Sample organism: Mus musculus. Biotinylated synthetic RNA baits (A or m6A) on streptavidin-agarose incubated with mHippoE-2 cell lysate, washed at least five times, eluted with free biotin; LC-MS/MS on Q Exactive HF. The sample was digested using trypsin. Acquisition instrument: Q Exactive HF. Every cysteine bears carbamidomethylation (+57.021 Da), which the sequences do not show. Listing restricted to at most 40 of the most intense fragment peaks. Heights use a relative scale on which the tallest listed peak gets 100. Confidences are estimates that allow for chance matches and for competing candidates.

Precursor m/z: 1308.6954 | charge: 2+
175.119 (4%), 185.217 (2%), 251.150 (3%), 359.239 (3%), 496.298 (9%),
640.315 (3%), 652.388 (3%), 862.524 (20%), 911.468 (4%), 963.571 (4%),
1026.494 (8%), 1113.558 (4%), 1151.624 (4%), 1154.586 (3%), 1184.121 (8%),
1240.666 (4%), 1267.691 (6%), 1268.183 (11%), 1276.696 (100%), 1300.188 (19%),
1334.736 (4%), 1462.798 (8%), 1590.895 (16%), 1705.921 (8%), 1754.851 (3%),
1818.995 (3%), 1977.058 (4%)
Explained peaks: 175.119 (y1); 359.239 (y3); 496.298 (y4); 652.388 (y6); 862.524 (y8); 963.571 (y9); 1334.736 (y12); 1462.798 (y13); 1590.895 (y14); 1705.921 (y15); 1818.995 (y16); 1977.058 (y18); 251.150 (b2); 640.315 (b5); 911.468 (b8); 1026.494 (b9); 1154.586 (b10); 1754.851 (b15); 1276.696 (prec-CH4SO²⁺); 1300.188 (prec-NH3²⁺)
Peptide: HLM(ox)ELSALDKQEELTPLGVHLAR, 99%
Precursor mass error: +0.8 ppm | Matched intensity: 85% | Cleavages seen: 13 of 22 | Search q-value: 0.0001 | Measured neutral mass: 2615.376 Da